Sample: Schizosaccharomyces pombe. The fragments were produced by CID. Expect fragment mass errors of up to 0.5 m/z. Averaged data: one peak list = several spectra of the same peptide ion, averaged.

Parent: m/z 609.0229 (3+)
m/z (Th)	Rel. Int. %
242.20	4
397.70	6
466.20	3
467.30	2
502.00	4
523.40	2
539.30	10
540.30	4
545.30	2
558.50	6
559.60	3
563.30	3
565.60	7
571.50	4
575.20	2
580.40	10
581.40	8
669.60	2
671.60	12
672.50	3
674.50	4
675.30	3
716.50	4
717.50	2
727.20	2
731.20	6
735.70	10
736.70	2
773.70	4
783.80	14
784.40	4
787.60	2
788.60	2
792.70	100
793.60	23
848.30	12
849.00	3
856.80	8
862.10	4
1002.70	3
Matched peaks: {"y4": 545.30, "y5": 674.50, "y6": 787.60, "y8": 1002.70, "y8(2+)": 502.00, "y9(2+)": 558.50, "y11(2+)": 671.60, "y12(2+)": 735.70, "y13(2+)": 792.70, "y14(2+)": 856.80, "b2": 242.20, "y14-NH3(2+)": 848.30, "b4-H2O": 466.20, "b5-NH3": 580.40, "y13-H2O(2+) or y13-NH3(2+)": 783.80}
Top hit: LQNQLLISQLEEIRK - 99%
Modified residues: none | Formula: C80H141N23O25 | Monoisotopic mass: 1824.0469 Da | Organism: Schizosaccharomyces pombe | Order taken from the database: S8-Q9, E12-K15